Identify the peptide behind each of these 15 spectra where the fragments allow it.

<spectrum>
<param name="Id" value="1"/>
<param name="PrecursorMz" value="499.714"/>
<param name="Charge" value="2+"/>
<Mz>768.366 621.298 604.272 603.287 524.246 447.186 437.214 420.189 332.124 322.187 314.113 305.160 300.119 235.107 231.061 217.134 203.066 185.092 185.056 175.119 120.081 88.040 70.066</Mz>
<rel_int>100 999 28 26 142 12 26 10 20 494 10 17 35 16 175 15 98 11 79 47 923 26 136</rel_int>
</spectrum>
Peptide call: DDFPSDFR (99%)
Molecular formula: C44H59N11O16
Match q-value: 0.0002
Protein match: Putative Surface associated S-layer protein (NCAV_0187, A0A2K5AP30)
Species: Candidatus Nitrosocaldus
Annotation: 175.12: y1+ | 322.19: y2+ | 437.21: y3+ | 524.25: y4+ | 621.30: y5+ | 768.37: y6+ | 231.06: b2+ | 305.16: y2-NH3+ | 420.19: y3-NH3+ | 603.29: y5-H2O+ | 604.27: y5-NH3+ | 88.04: a1+ | 203.07: a2+ | 185.09: int. PS | 300.12: int. PSD | 447.19: int. DFPS | 70.07: imm(P) | 120.08: imm(F)

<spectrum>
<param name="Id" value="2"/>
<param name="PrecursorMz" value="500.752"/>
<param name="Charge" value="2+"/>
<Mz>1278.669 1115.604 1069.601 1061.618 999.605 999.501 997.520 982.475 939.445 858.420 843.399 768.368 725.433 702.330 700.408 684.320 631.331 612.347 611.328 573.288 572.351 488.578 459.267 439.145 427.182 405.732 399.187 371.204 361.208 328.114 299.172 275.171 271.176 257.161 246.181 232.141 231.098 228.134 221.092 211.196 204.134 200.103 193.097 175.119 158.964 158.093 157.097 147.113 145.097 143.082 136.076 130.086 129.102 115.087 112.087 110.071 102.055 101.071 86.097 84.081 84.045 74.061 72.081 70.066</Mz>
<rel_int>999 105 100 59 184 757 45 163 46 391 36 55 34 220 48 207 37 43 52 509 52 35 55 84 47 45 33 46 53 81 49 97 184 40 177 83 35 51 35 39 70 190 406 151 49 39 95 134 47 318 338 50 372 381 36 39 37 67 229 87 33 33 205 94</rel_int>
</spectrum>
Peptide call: AAGVEPDDVK (99%)
Molecular formula: C42H69N11O17
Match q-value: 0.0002
Protein match: Large ribosomal subunit protein P1 (rpl12p, A0A2K5ASW9)
Species: Candidatus Nitrosocaldus
Annotation: 147.11: y1+ | 246.18: y2+ | 361.21: y3+ | 573.29: y5+ | 702.33: y6+ | 858.42: y8+ | 143.08: b2+ | 200.10: b3+ | 299.17: b4+ | 129.10: y1-H2O+ | 130.09: y1-NH3+ | 684.32: y6-H2O+ | 115.09: a2+ | 271.18: a4+ | 228.13: int. AGV | 328.11: int. PDD | 427.18: int. PDDV | 70.07: imm(P) | 72.08: imm(V) | 84.05: imm(E-H2O) | 84.08: imm(K-NH3) | 102.06: imm(E)

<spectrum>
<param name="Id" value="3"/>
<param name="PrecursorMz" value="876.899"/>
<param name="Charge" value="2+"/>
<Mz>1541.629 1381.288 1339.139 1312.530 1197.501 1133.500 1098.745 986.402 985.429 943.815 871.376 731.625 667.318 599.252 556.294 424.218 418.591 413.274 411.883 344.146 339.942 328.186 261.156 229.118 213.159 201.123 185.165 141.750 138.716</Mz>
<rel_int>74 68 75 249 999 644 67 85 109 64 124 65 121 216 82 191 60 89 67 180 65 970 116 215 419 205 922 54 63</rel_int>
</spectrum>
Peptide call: VIDIDPNDGM[Oxidation]GWYNK (99%)
Molecular formula: C77H113N19O26S
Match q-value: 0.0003
Protein match: TPR repeat protein (NCAV_0407, A0A2K5APM4)
Species: Candidatus Nitrosocaldus
Annotation: 261.16: y2+ | 424.22: y3+ | 667.32: y5+ | 871.38: y7+ | 986.40: y8+ | 1197.50: y10+ | 599.25: y10++ | 1312.53: y11+ | 213.16: b2+ | 328.19: b3+ | 556.29: b5+ | 1133.50: y10-CH4SO+ | 185.17: a2+ | 201.12: int. ID-CO | 229.12: int. ID | 344.15: int. DID

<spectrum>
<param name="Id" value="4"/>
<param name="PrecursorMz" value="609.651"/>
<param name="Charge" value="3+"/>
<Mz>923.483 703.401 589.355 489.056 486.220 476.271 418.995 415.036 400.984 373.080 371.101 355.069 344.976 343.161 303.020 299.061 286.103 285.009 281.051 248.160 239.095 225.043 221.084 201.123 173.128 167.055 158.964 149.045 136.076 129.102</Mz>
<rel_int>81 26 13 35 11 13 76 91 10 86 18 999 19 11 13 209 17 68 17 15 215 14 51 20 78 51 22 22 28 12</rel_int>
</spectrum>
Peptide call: SIDSTLSSLGYNIDITK (90%)
Molecular formula: C79H131N19O30
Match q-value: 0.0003
Protein match: Uncharacterized protein (NCAV_0607, A0A2K5AQ86)
Species: Candidatus Nitrosocaldus
Annotation: 248.16: y2+ | 476.27: y4+ | 589.36: y5+ | 703.40: y6+ | 923.48: y8+ | 201.12: b2+ | 129.10: y1-H2O+ | 486.22: b5-H2O+ | 173.13: a2+ | 136.08: imm(Y)

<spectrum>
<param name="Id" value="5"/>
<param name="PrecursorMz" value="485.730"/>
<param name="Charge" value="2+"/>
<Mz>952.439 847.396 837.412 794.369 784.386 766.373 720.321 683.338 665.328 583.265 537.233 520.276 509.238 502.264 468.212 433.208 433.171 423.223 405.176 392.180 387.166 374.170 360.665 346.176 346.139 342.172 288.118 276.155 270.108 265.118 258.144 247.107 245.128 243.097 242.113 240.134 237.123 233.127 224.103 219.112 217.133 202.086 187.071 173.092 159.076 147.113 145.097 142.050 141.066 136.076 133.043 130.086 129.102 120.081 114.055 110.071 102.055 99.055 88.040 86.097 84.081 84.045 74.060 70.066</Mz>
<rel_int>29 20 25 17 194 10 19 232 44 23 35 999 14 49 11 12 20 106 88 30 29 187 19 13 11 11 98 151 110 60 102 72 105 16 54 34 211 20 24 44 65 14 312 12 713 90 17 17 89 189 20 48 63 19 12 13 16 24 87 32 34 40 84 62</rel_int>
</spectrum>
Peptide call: DATYPFEK (99%)
Molecular formula: C45H63N9O15
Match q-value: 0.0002
Protein match: Peptide/opine/nickel ABC uptake transporter, substrate-binding protein (NCAV_0776, A0A2K5AQR5)
Species: Candidatus Nitrosocaldus
Annotation: 147.11: y1+ | 276.16: y2+ | 423.22: y3+ | 520.28: y4+ | 683.34: y5+ | 342.17: y5++ | 784.39: y6+ | 187.07: b2+ | 288.12: b3+ | 129.10: y1-H2O+ | 130.09: y1-NH3+ | 258.14: y2-H2O+ | 502.26: y4-H2O+ | 665.33: y5-H2O+ | 766.37: y6-H2O+ | 837.41: y7-H2O+ | 270.11: b3-H2O+ | 433.17: b4-H2O+ | 88.04: a1+ | 159.08: a2+ | 145.10: int. AT-CO | 173.09: int. AT | 217.13: int. PF-CO | 237.12: int. TY-CO | 245.13: int. PF | 247.11: int. TY-H2O | 265.12: int. TY | 374.17: int. PFE | 433.21: int. ATYP | 509.24: int. TYPF | 537.23: int. YPFE | 70.07: imm(P) | 74.06: imm(T) | 84.05: imm(E-H2O) | 84.08: imm(K-NH3) | 102.06: imm(E) | 120.08: imm(F) | 136.08: imm(Y)

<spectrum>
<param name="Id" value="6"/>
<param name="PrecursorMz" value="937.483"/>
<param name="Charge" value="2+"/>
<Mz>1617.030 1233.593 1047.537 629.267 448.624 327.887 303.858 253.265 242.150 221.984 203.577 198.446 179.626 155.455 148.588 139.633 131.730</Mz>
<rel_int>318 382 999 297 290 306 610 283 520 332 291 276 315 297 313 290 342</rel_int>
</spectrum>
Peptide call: LQQSAIDAPDILSM[Oxidation]EVK (60%)
Annotation: 1047.54: y9+ | 1233.59: y11+ | 242.15: b2+

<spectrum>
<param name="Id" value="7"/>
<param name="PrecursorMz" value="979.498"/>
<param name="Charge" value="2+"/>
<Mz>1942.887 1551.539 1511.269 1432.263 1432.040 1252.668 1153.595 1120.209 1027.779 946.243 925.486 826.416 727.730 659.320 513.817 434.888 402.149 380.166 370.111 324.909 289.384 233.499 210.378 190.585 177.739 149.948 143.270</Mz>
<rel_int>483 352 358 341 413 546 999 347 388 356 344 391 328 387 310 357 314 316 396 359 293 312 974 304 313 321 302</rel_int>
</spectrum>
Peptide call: FFGPAWVEVVIDSAQHR (90%)
Molecular formula: C92H132N24O24
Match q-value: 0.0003
Protein match: Putative Surface associated S-layer protein (NCAV_0187, A0A2K5AP30)
Species: Candidatus Nitrosocaldus
Annotation: 826.42: y7+ | 925.49: y8+ | 1153.60: y10+ | 1252.67: y11+

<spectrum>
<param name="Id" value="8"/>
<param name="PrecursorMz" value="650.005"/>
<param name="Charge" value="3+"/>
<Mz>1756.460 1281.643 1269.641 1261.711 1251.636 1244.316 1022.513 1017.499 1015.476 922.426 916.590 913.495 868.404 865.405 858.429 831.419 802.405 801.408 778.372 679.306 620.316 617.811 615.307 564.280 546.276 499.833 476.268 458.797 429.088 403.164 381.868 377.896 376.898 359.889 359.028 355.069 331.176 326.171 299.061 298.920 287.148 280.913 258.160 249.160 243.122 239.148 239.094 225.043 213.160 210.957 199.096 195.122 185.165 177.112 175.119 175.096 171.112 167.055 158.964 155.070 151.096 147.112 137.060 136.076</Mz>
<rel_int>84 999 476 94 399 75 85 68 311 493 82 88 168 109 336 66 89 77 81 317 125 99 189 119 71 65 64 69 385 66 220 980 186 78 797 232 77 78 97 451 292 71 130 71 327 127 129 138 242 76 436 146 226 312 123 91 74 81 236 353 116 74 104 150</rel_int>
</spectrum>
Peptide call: VLLASSNLDIGSVDEM[Oxidation]LR (90%)
Molecular formula: C82H142N22O30S
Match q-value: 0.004
Protein match: Uncharacterized protein (NCAV_1336, A0A2K5AS89)
Species: Candidatus Nitrosocaldus
Annotation: 175.12: y1+ | 564.28: y4+ | 679.31: y5+ | 778.37: y6+ | 865.41: y7+ | 922.43: y8+ | 213.16: b2+ | 913.50: b9+ | 615.31: y5-CH4SO+ | 801.41: y7-CH4SO+ | 858.43: y8-CH4SO+ | 1017.50: y9-H2O+ | 185.17: a2+

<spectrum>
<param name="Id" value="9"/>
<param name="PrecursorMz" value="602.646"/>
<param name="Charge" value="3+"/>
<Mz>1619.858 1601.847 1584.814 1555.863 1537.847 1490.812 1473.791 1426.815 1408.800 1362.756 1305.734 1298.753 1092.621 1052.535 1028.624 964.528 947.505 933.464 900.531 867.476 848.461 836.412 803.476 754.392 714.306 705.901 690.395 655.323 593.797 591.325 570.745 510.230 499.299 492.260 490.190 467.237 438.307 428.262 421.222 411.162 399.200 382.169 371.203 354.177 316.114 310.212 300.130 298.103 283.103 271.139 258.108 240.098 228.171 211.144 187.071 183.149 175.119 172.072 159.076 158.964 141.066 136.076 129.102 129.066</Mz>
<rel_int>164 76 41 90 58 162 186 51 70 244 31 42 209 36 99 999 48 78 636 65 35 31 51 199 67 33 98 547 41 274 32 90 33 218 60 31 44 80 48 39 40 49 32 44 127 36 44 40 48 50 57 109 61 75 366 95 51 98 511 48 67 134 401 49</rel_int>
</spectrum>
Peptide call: DAEQGNVKPLVYAM[Oxidation]VR (99%)
Molecular formula: C78H128N22O25S
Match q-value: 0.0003
Protein match: Fe-S oxidoreductase (NCAV_1498, A0A2K5ASS7)
Species: Candidatus Nitrosocaldus
Annotation: 175.12: y1+ | 421.22: y3+ | 492.26: y4+ | 655.32: y5+ | 754.39: y6+ | 867.48: y7+ | 964.53: y8+ | 1092.62: y9+ | 1305.73: y11+ | 1362.76: y12+ | 1490.81: y13+ | 1619.86: y14+ | 187.07: b2+ | 316.11: b3+ | 714.31: b7+ | 1052.54: b10+ | 428.26: y4-CH4SO+ | 591.33: y5-CH4SO+ | 690.40: y6-CH4SO+ | 803.48: y7-CH4SO+ | 900.53: y8-CH4SO+ | 947.51: y8-NH3+ | 1028.62: y9-CH4SO+ | 1298.75: y12-CH4SO+ | 1426.82: y13-CH4SO+ | 1473.79: y13-NH3+ | 1555.86: y14-CH4SO+ | 1601.85: y14-H2O+ | 298.10: b3-H2O+ | 159.08: a2+ | 172.07: int. GN | 183.15: int. PL-CO | 211.14: int. PL | 228.17: int. VK | 240.10: int. EQ-H2O | 258.11: int. EQ | 271.14: int. GNV | 300.13: int. QGN | 310.21: int. PLV | 399.20: int. QGNV | 438.31: int. VKPL | 136.08: imm(Y)

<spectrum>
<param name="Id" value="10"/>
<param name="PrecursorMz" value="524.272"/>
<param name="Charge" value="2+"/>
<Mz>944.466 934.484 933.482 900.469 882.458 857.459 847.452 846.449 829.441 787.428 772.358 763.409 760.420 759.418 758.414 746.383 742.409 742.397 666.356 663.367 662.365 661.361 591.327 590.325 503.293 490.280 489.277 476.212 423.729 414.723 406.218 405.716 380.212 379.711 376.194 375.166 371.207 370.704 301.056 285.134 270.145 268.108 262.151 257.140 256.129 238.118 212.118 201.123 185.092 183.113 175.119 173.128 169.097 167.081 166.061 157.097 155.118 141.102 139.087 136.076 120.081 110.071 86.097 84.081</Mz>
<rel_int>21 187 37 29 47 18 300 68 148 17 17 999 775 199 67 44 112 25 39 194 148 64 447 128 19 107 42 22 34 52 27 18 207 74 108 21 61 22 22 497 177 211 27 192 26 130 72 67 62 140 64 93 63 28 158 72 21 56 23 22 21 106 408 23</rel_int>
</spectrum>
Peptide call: FHPYNTLR (99%)
Molecular formula: C49H70N14O12
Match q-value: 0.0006
Protein match: Putative UDP-glucose 4-epimerase (NCAV_1209, A0A2K5ARV2)
Species: Candidatus Nitrosocaldus
Annotation: 175.12: y1+ | 503.29: y4+ | 666.36: y5+ | 763.41: y6+ | 900.47: y7+ | 285.13: b2+ | 746.38: y6-NH3+ | 882.46: y7-H2O+ | 257.14: a2+ | 375.17: int. PYN | 476.21: int. PYNT | 86.10: imm(L/I) | 110.07: imm(H) | 120.08: imm(F) | 136.08: imm(Y)

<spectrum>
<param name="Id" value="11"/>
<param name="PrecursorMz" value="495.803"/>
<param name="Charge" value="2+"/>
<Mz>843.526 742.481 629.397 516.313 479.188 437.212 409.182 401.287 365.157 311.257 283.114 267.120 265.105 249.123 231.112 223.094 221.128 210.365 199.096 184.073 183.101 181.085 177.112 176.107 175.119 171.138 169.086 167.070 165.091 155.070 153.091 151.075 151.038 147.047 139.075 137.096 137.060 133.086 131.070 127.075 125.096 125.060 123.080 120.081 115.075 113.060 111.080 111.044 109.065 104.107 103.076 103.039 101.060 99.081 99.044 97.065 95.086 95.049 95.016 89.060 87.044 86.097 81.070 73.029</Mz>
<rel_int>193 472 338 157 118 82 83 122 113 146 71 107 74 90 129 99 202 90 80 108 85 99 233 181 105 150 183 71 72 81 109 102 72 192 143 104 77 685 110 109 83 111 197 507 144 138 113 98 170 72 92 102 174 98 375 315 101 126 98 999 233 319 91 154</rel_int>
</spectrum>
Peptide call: FTLLDLLR (90%) or FTILDLIR (5%)
The I/L forms fit the peaks equally well.
Molecular formula: C47H79N11O12
Annotation for the first candidate: 175.12: y1+ | 401.29: y3+ | 516.31: y4+ | 629.40: y5+ | 742.48: y6+ | 843.53: y7+ | 249.12: b2+ | 231.11: b2-H2O+ | 221.13: a2+ | 86.10: imm(L/I) | 120.08: imm(F)

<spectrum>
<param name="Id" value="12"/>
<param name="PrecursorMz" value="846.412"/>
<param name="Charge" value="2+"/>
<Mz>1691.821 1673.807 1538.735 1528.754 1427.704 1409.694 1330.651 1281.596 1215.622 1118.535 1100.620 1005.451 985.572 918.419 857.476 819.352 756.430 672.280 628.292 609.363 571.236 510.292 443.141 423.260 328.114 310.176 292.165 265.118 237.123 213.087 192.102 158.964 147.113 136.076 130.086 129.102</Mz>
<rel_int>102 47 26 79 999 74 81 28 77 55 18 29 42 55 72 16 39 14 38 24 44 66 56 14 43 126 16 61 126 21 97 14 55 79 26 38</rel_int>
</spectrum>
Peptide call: YTPDDDKTFVSIYK (99%)
Molecular formula: C78H114N16O26
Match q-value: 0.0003
Protein match: ABC-type phosphate transport system, periplasmic component (sphX, A0A2K5ATA2)
Species: Candidatus Nitrosocaldus
Annotation: 147.11: y1+ | 310.18: y2+ | 423.26: y3+ | 510.29: y4+ | 609.36: y5+ | 756.43: y6+ | 857.48: y7+ | 985.57: y8+ | 1215.62: y10+ | 1330.65: y11+ | 1427.70: y12+ | 1528.75: y13+ | 265.12: b2+ | 129.10: y1-H2O+ | 130.09: y1-NH3+ | 292.17: y2-H2O+ | 1409.69: y12-H2O+ | 237.12: a2+ | 1691.82: p+ | 213.09: int. PD | 328.11: int. PDD | 443.14: int. PDDD | 571.24: int. PDDDK | 672.28: int. PDDDKT | 136.08: imm(Y)

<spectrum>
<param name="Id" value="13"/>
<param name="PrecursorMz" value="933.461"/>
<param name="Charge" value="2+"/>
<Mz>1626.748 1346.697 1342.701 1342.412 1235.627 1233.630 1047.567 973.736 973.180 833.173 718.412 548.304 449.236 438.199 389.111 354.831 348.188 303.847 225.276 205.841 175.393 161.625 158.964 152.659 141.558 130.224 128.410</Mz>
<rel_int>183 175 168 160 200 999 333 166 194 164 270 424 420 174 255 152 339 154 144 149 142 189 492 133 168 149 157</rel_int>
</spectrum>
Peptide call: LGDSM[Oxidation]IGESLEGIVTGSGK (90%)
Molecular formula: C77H132N20O31S
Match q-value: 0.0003
Protein match: Late embryogenesis abundant protein LEA-2 subgroup domain-containing protein (NCAV_0062, A0A2K5ANQ2)
Species: Candidatus Nitrosocaldus
Annotation: 348.19: y4+ | 449.24: y5+ | 548.30: y6+ | 718.41: y8+ | 1047.57: y11+ | 1233.63: y13+

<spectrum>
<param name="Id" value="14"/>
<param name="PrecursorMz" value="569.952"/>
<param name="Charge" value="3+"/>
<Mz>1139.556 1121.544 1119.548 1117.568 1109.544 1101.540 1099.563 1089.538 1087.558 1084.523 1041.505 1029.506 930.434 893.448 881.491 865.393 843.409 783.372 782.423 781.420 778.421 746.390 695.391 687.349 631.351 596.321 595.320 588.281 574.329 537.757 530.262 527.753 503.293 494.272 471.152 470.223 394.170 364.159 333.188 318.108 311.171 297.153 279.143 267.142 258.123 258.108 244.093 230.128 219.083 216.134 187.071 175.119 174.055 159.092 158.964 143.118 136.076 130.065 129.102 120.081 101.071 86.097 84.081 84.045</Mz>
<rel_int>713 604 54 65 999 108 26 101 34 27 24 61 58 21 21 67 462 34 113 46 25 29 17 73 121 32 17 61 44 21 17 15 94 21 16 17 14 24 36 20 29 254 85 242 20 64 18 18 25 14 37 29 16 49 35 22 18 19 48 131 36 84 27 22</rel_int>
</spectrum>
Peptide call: KGVDGMVQDFGAGITGR (90%)
Molecular formula: C72H118N22O24S
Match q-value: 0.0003
Protein match: Peptide/opine/nickel ABC uptake transporter, substrate-binding protein (NCAV_0776, A0A2K5AQR5)
Species: Candidatus Nitrosocaldus
Annotation: 175.12: y1+ | 333.19: y3+ | 503.29: y5+ | 574.33: y6+ | 631.35: y7+ | 778.42: y8+ | 893.45: y9+ | 588.28: b6+ | 687.35: b7+ | 930.43: b9+ | 84.05: imm(Q-NH3) | 84.08: imm(K-NH3) | 86.10: imm(L/I) | 101.07: imm(Q) | 120.08: imm(F)

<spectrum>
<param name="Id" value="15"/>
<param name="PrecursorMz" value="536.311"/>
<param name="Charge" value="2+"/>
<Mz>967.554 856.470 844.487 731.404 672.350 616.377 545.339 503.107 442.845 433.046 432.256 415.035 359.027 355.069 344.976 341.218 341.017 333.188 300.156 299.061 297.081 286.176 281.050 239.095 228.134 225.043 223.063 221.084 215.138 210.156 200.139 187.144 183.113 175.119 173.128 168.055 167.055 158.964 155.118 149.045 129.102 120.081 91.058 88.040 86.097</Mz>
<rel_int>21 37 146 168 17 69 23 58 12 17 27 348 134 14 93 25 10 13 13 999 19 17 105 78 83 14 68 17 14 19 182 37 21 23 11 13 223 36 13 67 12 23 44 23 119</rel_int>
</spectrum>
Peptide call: NLIDAIVSAR (99%)
Molecular formula: C46H82N14O15
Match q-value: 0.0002
Protein match: NAD-dependent epimerase/dehydratase domain-containing protein (NCAV_0466, A0A2K5APU3)
Species: Candidatus Nitrosocaldus
Annotation: 175.12: y1+ | 333.19: y3+ | 432.26: y4+ | 545.34: y5+ | 616.38: y6+ | 731.40: y7+ | 844.49: y8+ | 228.13: b2+ | 341.22: b3+ | 200.14: a2+ | 300.16: int. IDA | 86.10: imm(L/I) | 88.04: imm(D)

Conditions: Organism: Candidatus Nitrosocaldus cavascurensis. The study investigates the subunit composition of the archaeal ammonia monooxygenase (AMO) complex using blue-native PAGE complexome profiling of membrane protein complexes. This dataset covers the thermophilic ammonia-oxidizing archaeon Nitrosocaldus cavascurensis, grown as a bioreactor batch culture; selected gel bands from one membrane preparation were analysed by mass spectrometry. Cleavage enzyme: trypsin. The peptides were measured on Q Exactive HF. The software merged each recognised isotope cluster into one peak at charge 1.